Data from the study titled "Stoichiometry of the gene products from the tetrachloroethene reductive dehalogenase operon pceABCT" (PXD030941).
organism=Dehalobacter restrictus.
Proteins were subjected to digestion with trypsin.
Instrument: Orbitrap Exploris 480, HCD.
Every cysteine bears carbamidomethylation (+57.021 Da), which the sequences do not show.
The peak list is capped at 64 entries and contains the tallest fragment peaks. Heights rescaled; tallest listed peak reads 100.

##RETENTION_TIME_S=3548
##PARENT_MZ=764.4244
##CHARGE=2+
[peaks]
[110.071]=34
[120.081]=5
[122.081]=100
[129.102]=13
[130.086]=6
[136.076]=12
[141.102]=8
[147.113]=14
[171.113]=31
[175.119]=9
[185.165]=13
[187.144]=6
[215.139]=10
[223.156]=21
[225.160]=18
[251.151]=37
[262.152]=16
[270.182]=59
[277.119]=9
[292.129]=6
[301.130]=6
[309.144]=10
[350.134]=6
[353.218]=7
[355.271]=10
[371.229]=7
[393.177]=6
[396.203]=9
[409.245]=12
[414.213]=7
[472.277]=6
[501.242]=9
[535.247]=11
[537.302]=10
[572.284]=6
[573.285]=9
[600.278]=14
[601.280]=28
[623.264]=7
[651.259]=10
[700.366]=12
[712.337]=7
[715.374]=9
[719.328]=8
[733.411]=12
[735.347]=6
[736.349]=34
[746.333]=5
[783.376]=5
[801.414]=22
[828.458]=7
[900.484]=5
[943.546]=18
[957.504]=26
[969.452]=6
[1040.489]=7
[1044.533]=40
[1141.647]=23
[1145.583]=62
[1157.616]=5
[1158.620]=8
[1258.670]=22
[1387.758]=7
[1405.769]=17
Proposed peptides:
1. IGVITSGVTYQYVK: firm
Bond coverage: 11 of 13
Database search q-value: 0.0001
Protein: Indolepyruvate oxidoreductase subunit IorA (iorA, A0A857DFS6)
Organism: Dehalobacter restrictus
Measured neutral mass: 1526.834 Da
Residues the ladder does not order: I1-G2, Y12-V13
Annotated peaks: 147.113 is y1, 409.245 is y3, 537.302 is y4, 700.366 is y5, 801.414 is y6, 900.484 is y7, 957.504 is y8, 1044.533 is y9, 1145.583 is y10, 1258.670 is y11, 171.113 is b2, 270.182 is b3, 129.102 is y1-H2O, 130.086 is y1-NH3, 371.229 is int GVIT, 393.177 is int TYQ, 136.076 is immonium Y